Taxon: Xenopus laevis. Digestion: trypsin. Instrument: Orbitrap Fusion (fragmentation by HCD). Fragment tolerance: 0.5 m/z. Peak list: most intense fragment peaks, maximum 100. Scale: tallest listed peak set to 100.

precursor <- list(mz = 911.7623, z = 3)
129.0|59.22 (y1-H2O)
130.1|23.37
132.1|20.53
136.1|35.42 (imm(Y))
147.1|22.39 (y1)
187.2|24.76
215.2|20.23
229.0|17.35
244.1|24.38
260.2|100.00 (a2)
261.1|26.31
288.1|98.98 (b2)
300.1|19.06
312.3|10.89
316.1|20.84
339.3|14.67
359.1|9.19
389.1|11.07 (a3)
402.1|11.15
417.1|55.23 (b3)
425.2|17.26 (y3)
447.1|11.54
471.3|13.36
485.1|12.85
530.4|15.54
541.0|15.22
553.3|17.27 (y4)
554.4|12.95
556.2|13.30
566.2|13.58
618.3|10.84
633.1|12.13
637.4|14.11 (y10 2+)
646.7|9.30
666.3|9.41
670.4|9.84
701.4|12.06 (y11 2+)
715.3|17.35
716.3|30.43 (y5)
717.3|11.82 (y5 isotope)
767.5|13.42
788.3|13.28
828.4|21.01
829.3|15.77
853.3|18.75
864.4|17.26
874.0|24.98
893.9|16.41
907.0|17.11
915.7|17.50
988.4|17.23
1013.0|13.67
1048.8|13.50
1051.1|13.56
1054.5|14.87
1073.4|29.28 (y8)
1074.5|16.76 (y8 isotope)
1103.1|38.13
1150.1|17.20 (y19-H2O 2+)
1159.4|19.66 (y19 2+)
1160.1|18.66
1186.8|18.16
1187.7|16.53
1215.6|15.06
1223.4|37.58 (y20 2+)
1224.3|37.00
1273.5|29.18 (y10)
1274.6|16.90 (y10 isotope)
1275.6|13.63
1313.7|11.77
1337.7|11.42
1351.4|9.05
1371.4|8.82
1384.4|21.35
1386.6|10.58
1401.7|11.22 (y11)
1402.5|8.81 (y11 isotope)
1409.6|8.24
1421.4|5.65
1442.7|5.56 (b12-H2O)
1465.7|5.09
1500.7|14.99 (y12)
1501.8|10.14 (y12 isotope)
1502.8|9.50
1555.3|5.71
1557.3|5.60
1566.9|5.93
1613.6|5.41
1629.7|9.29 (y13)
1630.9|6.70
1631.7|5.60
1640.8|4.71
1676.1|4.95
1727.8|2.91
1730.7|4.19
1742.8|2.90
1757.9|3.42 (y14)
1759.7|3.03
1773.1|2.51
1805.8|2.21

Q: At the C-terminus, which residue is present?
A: Lysine, written K.

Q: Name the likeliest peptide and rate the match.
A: TWELSNNMQEVQSIDEIYKYDK
Reliability: 99%

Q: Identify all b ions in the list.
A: b2 and b3.

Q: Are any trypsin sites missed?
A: After K19; 1 in total.

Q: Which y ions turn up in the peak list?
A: y1, y3, y4, y5, y8, y10, y11, y12, y13, y14, y19 and y20.

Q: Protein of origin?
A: COP9 signalosome complex subunit 5 (cops5, Q6GLM9), residues 10 to 31.